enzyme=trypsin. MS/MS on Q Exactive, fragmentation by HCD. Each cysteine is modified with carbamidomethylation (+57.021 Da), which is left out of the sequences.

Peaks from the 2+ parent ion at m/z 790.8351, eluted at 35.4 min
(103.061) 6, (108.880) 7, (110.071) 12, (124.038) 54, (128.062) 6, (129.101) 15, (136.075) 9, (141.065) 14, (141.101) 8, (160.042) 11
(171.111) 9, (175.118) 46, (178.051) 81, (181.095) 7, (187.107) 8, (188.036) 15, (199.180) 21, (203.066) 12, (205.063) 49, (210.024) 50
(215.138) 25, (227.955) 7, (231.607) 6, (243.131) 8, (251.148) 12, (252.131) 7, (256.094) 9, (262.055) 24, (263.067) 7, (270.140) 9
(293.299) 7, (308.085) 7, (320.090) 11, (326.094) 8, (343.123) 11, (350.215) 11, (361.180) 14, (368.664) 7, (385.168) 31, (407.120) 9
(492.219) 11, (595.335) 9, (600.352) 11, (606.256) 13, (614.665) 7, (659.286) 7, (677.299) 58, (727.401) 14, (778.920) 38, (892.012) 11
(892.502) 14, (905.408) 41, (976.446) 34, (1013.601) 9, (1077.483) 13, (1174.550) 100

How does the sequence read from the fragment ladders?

From precursor m/z 790.8351 and charge 2+, the neutral mass comes to 1579.656 Da.

y-ion ladder, read starting at the C-terminus, from H2O plus a proton (19.018):
y1 175.118: +156.100 = R
y ion 361.180: +186.062 = a gap that may be W, or A + D, or E + G (this step gives no order)
y ion 492.219: +131.039 = M
y ion 606.256: +114.037 = N
y ion 677.299: +71.043 = A
y ion 905.408: +228.109 = a gap that may be D + L/I, or E + V, or M + P (this step gives no order)
y ion 976.446: +71.038 = A
y ion 1077.483: +101.037 = T
y ion 1174.550: +97.067 = P
The gap from the last y ion to the whole peptide (MH+) is 406.11, which corresponds to a gap of unknown composition

b ions in order from the N-terminus, measured from a proton (1.007):
b2 205.063: +204.056 = a gap that may be G + M(+15.99) (this step gives no order)
b3 320.090: +115.027 = D
b4 407.120: +87.030 = S

The steps fix [204.056]DSPTA[228.109]ANM[186.062]R, where a mass stands for residues that they leave open.

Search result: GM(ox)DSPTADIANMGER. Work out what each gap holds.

GM(ox) accounts for the 204.056 gap (calc. 204.057).
DI accounts for the 228.109 gap (calc. 228.111).
GE accounts for the 186.062 gap (calc. 186.064).
Total: 1579.661 Da calculated, 1579.656 Da from the precursor.

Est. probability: 0.99
Fragment assignments:
141.07,b2-CH4SO
175.12,y1
205.06,b2
252.13,internal PTA-H2O
270.14,internal PTA
320.09,b3
343.12,b4-CH4SO
361.18,y3
385.17,internal PTAD
407.12,b4
492.22,y4
606.26,y5
659.29,y6-H2O
677.30,y6
905.41,y8
976.45,y9
1077.48,y10
1174.55,y11